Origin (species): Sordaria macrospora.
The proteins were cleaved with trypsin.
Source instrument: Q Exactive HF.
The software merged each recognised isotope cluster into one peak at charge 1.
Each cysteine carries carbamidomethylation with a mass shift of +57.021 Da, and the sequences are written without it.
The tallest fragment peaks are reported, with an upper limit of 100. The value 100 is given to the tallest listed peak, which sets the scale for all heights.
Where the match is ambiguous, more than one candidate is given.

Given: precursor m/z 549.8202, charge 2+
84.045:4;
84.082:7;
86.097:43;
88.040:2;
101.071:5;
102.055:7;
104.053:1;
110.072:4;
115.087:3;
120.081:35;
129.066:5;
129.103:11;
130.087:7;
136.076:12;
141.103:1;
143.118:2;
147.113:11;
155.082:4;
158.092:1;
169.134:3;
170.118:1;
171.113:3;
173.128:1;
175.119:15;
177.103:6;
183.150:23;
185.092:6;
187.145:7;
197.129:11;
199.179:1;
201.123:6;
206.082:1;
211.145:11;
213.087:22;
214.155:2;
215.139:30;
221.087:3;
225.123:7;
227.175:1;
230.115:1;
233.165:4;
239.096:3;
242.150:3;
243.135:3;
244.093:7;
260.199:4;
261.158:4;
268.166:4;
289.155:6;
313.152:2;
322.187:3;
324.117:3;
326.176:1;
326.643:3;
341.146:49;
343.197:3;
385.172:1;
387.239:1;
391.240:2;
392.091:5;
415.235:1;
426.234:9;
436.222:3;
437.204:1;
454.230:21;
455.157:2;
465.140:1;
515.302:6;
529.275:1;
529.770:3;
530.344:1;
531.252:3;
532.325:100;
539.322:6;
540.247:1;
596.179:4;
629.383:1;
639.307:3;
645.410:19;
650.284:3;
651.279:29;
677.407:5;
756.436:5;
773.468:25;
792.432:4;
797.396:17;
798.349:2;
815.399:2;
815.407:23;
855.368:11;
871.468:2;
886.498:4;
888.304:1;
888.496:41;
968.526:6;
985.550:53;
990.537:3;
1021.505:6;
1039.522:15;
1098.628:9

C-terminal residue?
That is arginine (R).

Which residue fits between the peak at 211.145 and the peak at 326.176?
A difference of 115.031 is observed; it matches aspartate (D), residue mass 115.027.

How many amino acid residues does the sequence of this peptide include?
Residues: 9.

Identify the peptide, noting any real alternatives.
1) LPDQIPLFR (99%)

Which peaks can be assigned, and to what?
immonium Q-NH3 (84.05) | immonium L/I (86.10) | immonium D (88.04) | immonium Q (101.07) | immonium F (120.08) | y1-NH3 (158.09) | y1 (175.12) | a2 (183.15) | internal PD-CO (185.09) | b2 (211.15) | internal PD (213.09) | internal QI-CO (214.16) | internal LF-CO (233.17) | internal QI (242.15) | internal DQ (244.09) | internal LF (261.16) | y2 (322.19) | b3 (326.18) | internal PDQ (341.15) | y6^2 (387.24) | a4 (426.23) | b4-H2O (436.22) | b4-NH3 (437.20) | b4 (454.23) | y4-NH3 (515.30) | y4 (532.33) | y5 (645.41) | y6-NH3 (756.44) | y6 (773.47) | y7-NH3 (871.47) | y7 (888.50) | y8-NH3 (968.53) | y8 (985.55) | parent (1098.63)

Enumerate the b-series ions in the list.
b2, b3 and b4.

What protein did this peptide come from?
Coronin (SMACR_02227, A0A8S8ZN49), residues 70 to 78.